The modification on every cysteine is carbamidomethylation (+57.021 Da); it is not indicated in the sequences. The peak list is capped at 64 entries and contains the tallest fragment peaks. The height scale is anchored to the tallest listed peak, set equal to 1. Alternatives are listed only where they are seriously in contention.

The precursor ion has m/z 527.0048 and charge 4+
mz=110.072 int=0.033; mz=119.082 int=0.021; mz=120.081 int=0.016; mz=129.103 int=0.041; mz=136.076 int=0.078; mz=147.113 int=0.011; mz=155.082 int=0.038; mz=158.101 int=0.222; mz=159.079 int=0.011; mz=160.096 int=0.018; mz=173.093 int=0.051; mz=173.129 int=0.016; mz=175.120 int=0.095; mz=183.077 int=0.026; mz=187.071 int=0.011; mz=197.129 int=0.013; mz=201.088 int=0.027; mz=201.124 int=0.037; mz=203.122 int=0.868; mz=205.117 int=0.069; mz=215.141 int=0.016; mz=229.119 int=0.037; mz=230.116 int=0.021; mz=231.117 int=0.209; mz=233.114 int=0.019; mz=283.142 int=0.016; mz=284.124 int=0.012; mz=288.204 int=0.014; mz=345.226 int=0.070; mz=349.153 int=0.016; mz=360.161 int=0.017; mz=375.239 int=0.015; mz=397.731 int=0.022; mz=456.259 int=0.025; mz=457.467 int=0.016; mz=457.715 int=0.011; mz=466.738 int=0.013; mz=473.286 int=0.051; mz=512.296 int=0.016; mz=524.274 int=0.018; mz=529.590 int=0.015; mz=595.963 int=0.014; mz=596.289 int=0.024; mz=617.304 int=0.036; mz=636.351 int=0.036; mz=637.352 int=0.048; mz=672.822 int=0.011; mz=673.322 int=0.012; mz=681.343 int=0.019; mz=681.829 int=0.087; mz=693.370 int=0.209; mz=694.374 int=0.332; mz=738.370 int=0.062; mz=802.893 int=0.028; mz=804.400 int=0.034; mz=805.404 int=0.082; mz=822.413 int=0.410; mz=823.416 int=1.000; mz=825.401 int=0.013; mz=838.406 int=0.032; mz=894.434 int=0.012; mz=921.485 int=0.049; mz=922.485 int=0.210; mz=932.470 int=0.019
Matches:
- EATQAEIEADRSYQ[Deamidated]HSLR [fairly high, 85%]
PTMs: deamidation on Q14; Molecular formula: C87H137N27O34; Monoisotopic mass: 2103.9821 Da; Precursor error: +3.8 ppm; Explained intensity: 13%; Cleavages seen: 12 of 17; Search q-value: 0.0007; Source protein: Laminin subunit gamma-2 (LAMC2, Q13753); Neutral mass: 2103.990 Da
Fragment matches: 110.072 (imm. H), 136.076 (imm. Y), 173.093 (a2), 175.120 (y1), 183.077 (b2-H2O), 201.088 (b2), 284.124 (b3-H2O), 288.204 (y2), 375.239 (y3), 512.296 (y4), 524.274 (y8 2+), 617.304 (y10 2+), 672.822 (y11-H2O 2+), 673.322 (y11-NH3 2+), 681.829 (y11 2+), 738.370 (y12 2+), 802.893 (y13 2+), 804.400 (y6), 838.406 (y14 2+)

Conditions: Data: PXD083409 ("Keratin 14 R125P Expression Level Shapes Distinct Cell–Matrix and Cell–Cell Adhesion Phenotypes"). The sample under study is from Homo sapiens. Experimental condition: material: integrin adhesion complexes from keratinocytes; time: 72 h culture; extract: DTBP-crosslinked integrin adhesion complex isolation, in-gel trypsin digestion. Proteins were subjected to digestion with trypsin. The instrument used was Q Exactive HF.